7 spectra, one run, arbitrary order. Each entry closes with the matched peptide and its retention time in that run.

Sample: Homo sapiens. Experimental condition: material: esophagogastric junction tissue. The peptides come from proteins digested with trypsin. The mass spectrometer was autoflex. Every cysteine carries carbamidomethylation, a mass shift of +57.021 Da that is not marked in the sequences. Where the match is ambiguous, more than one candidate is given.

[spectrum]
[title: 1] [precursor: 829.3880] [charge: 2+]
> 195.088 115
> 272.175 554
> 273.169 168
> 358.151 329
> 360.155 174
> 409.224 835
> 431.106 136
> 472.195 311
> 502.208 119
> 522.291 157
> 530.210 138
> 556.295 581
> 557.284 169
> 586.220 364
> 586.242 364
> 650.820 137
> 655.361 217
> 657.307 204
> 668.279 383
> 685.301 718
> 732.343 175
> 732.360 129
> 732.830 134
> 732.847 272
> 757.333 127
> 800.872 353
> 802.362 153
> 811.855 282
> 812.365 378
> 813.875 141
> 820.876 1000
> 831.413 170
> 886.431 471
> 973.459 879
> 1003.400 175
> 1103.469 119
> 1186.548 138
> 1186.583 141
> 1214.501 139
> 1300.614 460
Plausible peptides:
1) GHYNNVSCAVFHPR - 0.99
Assigned peaks:
195.088,b2
272.175,y2
358.151,b3
409.224,y3
472.195,b4
502.208,b9(2+)
556.295,y4
586.242,b5
650.820,y11(2+)
655.361,y5
657.307,a6
668.279,b6-NH3
685.301,b6
732.343,y12(2+)
732.847,y12(2+) 13C
800.872,y13(2+)
820.876,parent-NH3(2+)
886.431,y7
973.459,y8
1003.400,b9
1186.583,y10
1300.614,y11
RT (min): 20.2

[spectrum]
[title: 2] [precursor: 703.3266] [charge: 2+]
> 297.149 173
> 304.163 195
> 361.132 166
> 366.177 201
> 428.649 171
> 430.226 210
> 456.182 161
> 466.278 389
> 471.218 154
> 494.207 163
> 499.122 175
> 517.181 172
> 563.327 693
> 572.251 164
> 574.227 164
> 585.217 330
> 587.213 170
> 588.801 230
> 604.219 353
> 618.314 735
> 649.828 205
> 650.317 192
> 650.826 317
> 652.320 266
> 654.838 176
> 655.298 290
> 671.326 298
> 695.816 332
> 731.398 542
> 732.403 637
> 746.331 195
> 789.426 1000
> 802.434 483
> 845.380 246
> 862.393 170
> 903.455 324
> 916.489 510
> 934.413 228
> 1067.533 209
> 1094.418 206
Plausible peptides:
1) SADSENALSVQER - 0.99
Assigned peaks:
304.163,y2
361.132,b4
604.219,b6
618.314,y5
731.398,y6
802.434,y7
RT (min): 18.0

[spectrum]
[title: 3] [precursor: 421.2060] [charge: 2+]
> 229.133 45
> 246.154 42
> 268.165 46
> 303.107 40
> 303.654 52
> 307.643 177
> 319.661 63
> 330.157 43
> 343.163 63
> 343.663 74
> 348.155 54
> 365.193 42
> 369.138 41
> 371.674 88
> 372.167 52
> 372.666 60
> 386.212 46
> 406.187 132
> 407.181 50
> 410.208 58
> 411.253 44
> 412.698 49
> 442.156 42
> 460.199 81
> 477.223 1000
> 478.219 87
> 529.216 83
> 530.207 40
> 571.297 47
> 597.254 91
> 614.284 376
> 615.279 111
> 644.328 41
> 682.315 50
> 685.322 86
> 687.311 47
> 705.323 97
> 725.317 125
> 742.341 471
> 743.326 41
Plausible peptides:
1) VGAHACAR - 0.99
Assigned peaks:
229.133,y2-NH3
246.154,y2
307.643,y5(2+)
343.163,y6(2+)
365.193,b4
371.674,y7(2+)
406.187,y3
412.698,parent-NH3(2+)
460.199,y4-NH3
477.223,y4
597.254,y5-NH3
614.284,y5
685.322,y6
725.317,y7-NH3
742.341,y7
RT (min): 5.4

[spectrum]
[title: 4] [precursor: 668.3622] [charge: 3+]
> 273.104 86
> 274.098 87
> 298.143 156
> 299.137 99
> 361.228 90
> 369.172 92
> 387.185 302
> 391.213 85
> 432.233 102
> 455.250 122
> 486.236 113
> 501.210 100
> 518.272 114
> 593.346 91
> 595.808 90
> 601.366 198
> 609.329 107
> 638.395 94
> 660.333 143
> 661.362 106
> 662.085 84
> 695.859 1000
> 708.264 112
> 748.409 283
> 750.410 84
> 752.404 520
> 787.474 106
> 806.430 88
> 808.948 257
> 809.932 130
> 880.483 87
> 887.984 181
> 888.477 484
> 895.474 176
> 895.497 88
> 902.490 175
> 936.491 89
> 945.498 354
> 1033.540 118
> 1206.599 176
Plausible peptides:
1) LDSALLALSSHFAQVQFR - 0.99
Assigned peaks:
298.143,b3-H2O
369.172,b4-H2O
387.185,b4
432.233,y3-H2O
660.333,y11(2+)
695.859,y12(2+)
748.409,y6
752.404,y13(2+)
808.948,y14(2+)
887.984,y16(2+)
895.474,y7
936.491,y17-H2O(2+)
945.498,y17(2+)
1206.599,y10
RT (min): 78.3

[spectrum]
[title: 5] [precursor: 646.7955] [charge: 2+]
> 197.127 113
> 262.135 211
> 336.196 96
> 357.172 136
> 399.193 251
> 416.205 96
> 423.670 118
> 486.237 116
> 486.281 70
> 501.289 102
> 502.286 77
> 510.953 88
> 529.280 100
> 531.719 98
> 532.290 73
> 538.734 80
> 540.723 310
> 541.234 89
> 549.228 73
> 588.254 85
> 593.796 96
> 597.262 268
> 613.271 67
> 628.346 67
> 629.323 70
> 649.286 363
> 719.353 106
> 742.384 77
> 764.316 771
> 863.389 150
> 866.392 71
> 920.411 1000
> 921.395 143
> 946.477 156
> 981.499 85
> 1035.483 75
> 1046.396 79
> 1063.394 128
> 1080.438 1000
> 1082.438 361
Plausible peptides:
1) VLCGVDYSHDK - 0.99
Assigned peaks:
262.135,y2
399.193,y3
486.237,y4
529.280,b5
531.719,y9-H2O(2+)
540.723,y9(2+)
588.254,y10-H2O(2+)
597.262,y10(2+)
649.286,y5
764.316,y6
863.389,y7
920.411,y8
1080.438,y9
RT (min): 16.0

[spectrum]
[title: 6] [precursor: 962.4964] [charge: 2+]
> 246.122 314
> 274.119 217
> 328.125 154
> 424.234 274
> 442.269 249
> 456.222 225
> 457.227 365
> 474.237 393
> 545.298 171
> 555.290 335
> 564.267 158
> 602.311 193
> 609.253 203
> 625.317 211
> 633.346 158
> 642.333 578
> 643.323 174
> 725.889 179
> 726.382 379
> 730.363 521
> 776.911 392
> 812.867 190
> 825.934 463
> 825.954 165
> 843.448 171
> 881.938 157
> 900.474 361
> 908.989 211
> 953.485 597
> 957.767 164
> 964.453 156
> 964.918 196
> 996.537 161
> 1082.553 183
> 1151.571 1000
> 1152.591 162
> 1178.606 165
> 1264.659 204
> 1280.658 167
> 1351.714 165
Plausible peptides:
1) CLVTVSIGGHGLGACLGPR - 0.99
Assigned peaks:
246.122,a2
274.119,b2
442.269,y4
456.222,b4-H2O
474.237,b4
555.290,b5-H2O
602.311,y5
642.333,b6-H2O
725.889,y15(2+)
730.363,y7
825.934,y17(2+)
843.448,y8
900.474,y9
953.485,parent-H2O(2+)
1151.571,y12
1264.659,y13
1351.714,y14
RT (min): 55.8

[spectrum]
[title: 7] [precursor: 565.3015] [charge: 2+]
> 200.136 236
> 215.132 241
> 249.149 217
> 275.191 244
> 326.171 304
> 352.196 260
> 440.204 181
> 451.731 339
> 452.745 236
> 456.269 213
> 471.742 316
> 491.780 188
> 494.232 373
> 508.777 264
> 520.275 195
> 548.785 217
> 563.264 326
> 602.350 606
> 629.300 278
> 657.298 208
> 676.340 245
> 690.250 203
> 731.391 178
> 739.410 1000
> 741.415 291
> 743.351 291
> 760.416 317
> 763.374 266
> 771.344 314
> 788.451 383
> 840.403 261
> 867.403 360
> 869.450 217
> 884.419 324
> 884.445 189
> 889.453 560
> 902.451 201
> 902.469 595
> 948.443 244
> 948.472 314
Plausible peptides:
1) NLYHENIVK - 0.99
Assigned peaks:
200.136,a2
494.232,int HENI
602.350,y5
629.300,a5
657.298,b5
739.410,y6
743.351,a6
771.344,b6
867.403,b7-NH3
884.419,b7
902.469,y7
RT (min): 17.9